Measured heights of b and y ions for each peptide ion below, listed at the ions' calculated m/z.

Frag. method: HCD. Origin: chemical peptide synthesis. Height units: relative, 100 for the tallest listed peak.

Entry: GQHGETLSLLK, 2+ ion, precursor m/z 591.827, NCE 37
147.1128 100 y1
186.0873 18 b2
260.1969 58 y2
323.1462 28 b3
362.1747 3 b7 2+
373.2809 13 y3
380.1677 7 b4
405.6907 4 b8 2+
460.3130 18 y4
499.2875 61 y9 2+
509.2103 10 b5
573.3970 6 y5
610.2579 10 b6
674.4447 10 y6
723.3420 12 b7
803.4873 8 y7
810.3741 22 b8
860.5088 41 y8
923.4581 11 b9
997.5677 15 y9

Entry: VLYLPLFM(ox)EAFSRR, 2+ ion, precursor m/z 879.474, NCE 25
175.1190 42 y1
213.1598 36 b2
376.2231 100 b3
489.3072 20 b4
635.3240 57 y10 2+
636.3576 29 y5
691.8661 15 y11 2+
699.4440 20 b6
765.4002 13 y6
773.3978 25 y12 2+
829.9398 7 y13 2+
1122.5903 10 b9
1269.6409 28 y10
1583.8291 18 b13

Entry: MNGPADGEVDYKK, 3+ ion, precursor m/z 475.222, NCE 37
147.1128 72 y1
219.6392 12 y3 2+
246.0907 19 b2
275.2078 80 y2
303.1122 7 b3
326.6869 6 y5 2+
419.7189 5 y7 2+
438.2711 100 y3
512.7509 10 y9 2+
553.2980 85 y4
561.2773 32 y10 2+
589.7880 14 y11 2+
652.3665 63 y5
781.4091 14 y6
838.4305 72 y7
953.4575 77 y8
1024.4945 60 y9

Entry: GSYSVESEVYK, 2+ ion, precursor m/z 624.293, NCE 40
145.0608 23 b2
147.1128 50 y1
308.1241 31 b3
310.1761 100 y2
395.1561 11 b4
409.2445 34 y3
538.2871 11 y4
625.3192 37 y5
754.3618 38 y6
853.4302 23 y7
940.4622 32 y8
1103.5255 3 y9

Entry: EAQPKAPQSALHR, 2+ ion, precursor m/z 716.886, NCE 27
175.1190 9 y1
201.0870 3 b2
329.1456 8 b3
504.2909 2 y9 2+
552.8173 100 y10 2+
554.2933 2 b5
583.3311 2 y5
616.8466 7 y11 2+
625.3304 18 b6
652.3651 13 y12 2+
808.4424 54 y7
879.4796 29 y8
1007.5745 5 y9
1104.6272 50 y10
1258.6538 3 b12